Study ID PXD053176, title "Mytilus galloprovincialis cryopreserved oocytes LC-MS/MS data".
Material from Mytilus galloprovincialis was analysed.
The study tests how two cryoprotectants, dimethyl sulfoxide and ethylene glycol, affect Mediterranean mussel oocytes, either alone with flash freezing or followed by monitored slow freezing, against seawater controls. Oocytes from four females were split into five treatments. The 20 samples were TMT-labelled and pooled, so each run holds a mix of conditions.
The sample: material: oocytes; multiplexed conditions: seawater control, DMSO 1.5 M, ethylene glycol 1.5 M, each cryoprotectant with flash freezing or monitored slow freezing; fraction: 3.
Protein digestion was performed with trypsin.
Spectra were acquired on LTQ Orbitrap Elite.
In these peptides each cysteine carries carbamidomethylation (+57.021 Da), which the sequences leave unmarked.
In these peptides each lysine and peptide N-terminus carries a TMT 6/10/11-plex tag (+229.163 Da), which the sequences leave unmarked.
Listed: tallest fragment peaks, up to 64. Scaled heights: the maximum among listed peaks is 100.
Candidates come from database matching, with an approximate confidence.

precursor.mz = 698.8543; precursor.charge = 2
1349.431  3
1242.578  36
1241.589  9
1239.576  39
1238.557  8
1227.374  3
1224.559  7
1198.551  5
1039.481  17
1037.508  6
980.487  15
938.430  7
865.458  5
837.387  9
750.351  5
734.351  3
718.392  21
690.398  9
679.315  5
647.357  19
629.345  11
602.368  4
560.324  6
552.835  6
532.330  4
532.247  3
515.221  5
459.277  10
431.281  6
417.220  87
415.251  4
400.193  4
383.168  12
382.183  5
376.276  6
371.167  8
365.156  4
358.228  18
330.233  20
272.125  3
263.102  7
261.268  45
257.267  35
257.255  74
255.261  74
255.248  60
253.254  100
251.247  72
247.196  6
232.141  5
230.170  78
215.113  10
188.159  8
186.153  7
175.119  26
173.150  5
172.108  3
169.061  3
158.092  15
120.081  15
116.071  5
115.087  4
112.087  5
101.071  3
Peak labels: 175.119: y1, 232.141: y2, 417.220: y4, 532.247: y5, 679.315: y6, 750.351: y7, 837.387: y8, 938.430: y9, 1039.481: y10, 358.228: b1, 459.277: b2, 560.324: b3, 647.357: b4, 718.392: b5, 865.458: b6, 980.487: b7, 1037.508: b8, 158.092: y1-NH3, 215.113: y2-NH3, 400.193: y4-NH3, 515.221: y5-NH3, 629.345: b4-H2O, 330.233: a1, 431.281: a2, 532.330: a3, 690.398: a5, 101.071: Q immonium, 112.087: R-NH3 immonium, 120.081: F immonium, 230.170: cleaved tag
Top candidate: QTTSAFDGQGR
Match confidence: 0.99
Also possible: none found
PTMs: only the fixed ones; Formula: C55[13C]4H94N17[15N]O21; Mass error: -0.4 ppm; Share of listed intensity explained: 40%; Backbone bonds with an ion: 10 of 10; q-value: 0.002; Taxon: Mytilus galloprovincialis; Termini: one end was not made by the enzyme; Stretches of unproven order: none